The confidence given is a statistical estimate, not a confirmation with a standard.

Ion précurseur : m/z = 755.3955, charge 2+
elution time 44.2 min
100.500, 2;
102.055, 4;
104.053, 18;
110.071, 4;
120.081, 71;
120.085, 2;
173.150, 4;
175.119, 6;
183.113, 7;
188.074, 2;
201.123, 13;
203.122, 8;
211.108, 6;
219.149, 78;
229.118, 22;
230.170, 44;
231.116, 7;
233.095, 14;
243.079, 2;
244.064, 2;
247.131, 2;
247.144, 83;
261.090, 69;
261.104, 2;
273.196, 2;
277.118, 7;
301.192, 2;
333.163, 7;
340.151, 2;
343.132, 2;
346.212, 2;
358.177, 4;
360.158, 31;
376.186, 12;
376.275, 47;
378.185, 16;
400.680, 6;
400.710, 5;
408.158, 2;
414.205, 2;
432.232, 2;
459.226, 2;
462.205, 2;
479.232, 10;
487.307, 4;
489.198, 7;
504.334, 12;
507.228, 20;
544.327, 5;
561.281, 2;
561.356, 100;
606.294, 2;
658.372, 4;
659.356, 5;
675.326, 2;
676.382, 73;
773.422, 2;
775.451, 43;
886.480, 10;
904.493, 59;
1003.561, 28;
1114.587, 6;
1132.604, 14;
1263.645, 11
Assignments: 376.275 (y1), 504.334 (y2), 561.356 (y3), 676.382 (y4), 775.451 (y5), 904.493 (y6), 1003.561 (y7), 1132.604 (y8), 1263.645 (y9), 247.144 (b2), 378.185 (b3), 507.228 (b4), 606.294 (b5), 487.307 (y2-17), 544.327 (y3-17), 658.372 (y4-18), 659.356 (y4-17), 886.480 (y6-18), 1114.587 (y8-18), 219.149 (a2), 479.232 (a4), 201.123 (internal EV-28), 203.122 (internal VM-28), 211.108 (internal EV-18), 229.118 (internal EV), 231.116 (internal VM), 233.095 (internal ME-28), 243.079 (internal ME-18), 261.090 (internal ME), 360.158 (internal VME), 459.226 (internal VMEV), 489.198 (internal MEVE), 102.055 (E immonium), 104.053 (M immonium), 120.081 (F immonium), 230.170 (tag ion)
Plausible peptides:
- FVMEVEVDGQK[+229.1629] | 99%
Modifications: a TMT 6/10/11-plex tag on K11 | Elemental formula: C64[13C]4H109N14[15N]O21S | Mass error: +1.1 ppm | Intensity explained: 91% | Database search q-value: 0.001 | Neutral mass: 1508.776 Da | Order not fixed by the main ion series: F1-V2

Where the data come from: The sample under study is from Rattus norvegicus. The digestion used trypsin. How were the spectra acquired? On Q Exactive, using HCD.